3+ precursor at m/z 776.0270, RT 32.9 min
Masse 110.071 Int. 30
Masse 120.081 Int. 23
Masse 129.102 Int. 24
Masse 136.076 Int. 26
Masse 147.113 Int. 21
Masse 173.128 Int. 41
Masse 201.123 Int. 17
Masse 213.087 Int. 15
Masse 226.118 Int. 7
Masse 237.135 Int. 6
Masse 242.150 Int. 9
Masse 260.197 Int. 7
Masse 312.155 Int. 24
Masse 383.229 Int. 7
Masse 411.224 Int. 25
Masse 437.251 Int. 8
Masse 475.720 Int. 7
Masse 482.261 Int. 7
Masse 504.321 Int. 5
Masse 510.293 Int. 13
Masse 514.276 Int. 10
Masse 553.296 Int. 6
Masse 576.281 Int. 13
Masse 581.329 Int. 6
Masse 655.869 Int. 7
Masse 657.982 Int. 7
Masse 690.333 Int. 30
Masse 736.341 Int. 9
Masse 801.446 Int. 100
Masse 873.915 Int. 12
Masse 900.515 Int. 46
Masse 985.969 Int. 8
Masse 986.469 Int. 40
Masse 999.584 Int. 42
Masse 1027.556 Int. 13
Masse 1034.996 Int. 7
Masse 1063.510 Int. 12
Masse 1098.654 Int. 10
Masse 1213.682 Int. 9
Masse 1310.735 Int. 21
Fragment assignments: none
What it could be: no reliable match

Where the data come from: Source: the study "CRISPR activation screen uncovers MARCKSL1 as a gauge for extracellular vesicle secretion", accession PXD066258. Origin (species): Homo sapiens. Protease: trypsin. Fragment ions were generated by HCD.